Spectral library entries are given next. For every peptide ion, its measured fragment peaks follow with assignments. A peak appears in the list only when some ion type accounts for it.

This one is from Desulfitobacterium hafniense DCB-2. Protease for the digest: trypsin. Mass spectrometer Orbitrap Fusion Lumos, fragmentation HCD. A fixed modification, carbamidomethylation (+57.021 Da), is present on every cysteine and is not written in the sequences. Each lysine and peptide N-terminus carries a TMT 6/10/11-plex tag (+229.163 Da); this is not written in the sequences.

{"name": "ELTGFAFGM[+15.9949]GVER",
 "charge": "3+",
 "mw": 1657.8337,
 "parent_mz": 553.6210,
 "data": {"120.081": [999, "immonium F"], "630.369": [711, "b4"], "600.313": [452, "y6-CH4SO"], "777.438": [406, "b5"], "747.382": [279, "y7-CH4SO"], "749.443": [263, "a5"], "848.475": [231, "b6"], "460.254": [210, "y4"], "359.215": [189, "b1"], "664.311": [168, "y6"], "573.348": [166, "b3"], "175.120": [151, "y1"], "472.299": [136, "b2"], "818.419": [121, "y8-CH4SO"], "230.171": [99, "whole tag"], "543.291": [89, "y5-CH4SO"], "191.119": [72, "int(FA-CO)"], "811.380": [70, "y7"], "612.359": [65, "b4-H2O"], "177.103": [53, "int(GF-CO)"], "304.163": [52, "y2"], "331.220": [51, "a1"], "607.290": [50, "y5"], "555.337": [40, "b3-H2O"], "205.098": [40, "int(GF)"], "820.480": [39, "a6"], "287.136": [38, "y2-NH3"], "444.305": [37, "a2"], "602.375": [27, "a4"], "882.417": [27, "y8"], "403.232": [24, "y3"], "545.353": [20, "a3"], "443.227": [19, "y4-NH3"], "158.093": [18, "y1-NH3"], "205.065": [18, "int(GM[+15.9949])"], "219.114": [18, "int(FA)"]}}
Match probability: 99%

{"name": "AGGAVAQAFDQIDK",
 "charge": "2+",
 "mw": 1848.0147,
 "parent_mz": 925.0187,
 "data": {"230.171": [999, "whole tag"], "486.289": [582, "b4"], "376.277": [573, "y1"], "585.357": [471, "b5"], "784.454": [445, "b7"], "732.447": [409, "y4"], "656.395": [363, "b6"], "458.294": [338, "a4"], "415.252": [278, "b3"], "847.474": [218, "y5"], "557.363": [207, "a5"], "491.305": [197, "y2"], "855.490": [194, "b8"], "1117.583": [194, "b10"], "273.213": [163, "a1"], "301.208": [129, "b1"], "604.388": [116, "y3"], "1002.558": [108, "b9"], "756.458": [96, "a7"], "994.541": [96, "y6"], "200.104": [90, "int(AQ)"], "358.230": [89, "b2"], "1065.580": [77, "y7"], "244.094": [73, "int(DQ)"], "715.419": [68, "y4-NH3"], "387.257": [64, "a3"], "714.435": [62, "y4-H2O"], "628.400": [56, "a6"], "827.497": [54, "a8"], "120.081": [50, "immonium F"], "1264.671": [37, "y9"], "271.141": [37, "int(AQA)"], "1245.645": [35, "b11"], "974.565": [30, "a9"], "1193.632": [28, "y8"], "1176.608": [24, "y8-NH3"]}}
Match probability: 99%